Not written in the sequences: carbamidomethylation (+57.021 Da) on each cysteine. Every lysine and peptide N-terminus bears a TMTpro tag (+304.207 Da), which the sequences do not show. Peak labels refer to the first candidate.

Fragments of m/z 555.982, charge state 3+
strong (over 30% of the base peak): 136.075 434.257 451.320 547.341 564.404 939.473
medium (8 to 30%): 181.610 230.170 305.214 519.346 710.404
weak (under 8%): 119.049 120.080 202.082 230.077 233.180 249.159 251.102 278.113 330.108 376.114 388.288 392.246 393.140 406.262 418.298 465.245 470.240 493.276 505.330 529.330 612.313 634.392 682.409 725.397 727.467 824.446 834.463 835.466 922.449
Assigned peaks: y1 = 451.320, y2 = 564.404, y3 = 727.467, b1 = 434.257, b2 = 547.341, b3 = 710.404, b4 = 824.446, b5 = 939.473, b2-H2O = 529.330, b5-NH3 = 922.449, a1 = 406.262, a2 = 519.346, a3 = 682.409, internal ND-CO = 202.082, internal ND = 230.077, internal YN = 278.113, internal YND = 393.140, imm Y = 136.075, tag ion = 305.214
Suggested sequence: ELYNDYLK, probability 99%
Modified residues: only the fixed ones
Monoisotopic mass: 1664.9271 Da
Matched intensity: 82%
Protein: Unhealthy ribosome biogenesis protein 2 homolog (URB2, Q14146)
Protein positions: 1503-1510
Taxon: Homo sapiens
Order not fixed by the main ion series: none

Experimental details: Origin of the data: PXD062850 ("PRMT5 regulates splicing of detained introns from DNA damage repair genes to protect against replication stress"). The sample derives from Homo sapiens. The proteins were cleaved with trypsin. MS instrument: Orbitrap Eclipse | fragmentation: HCD.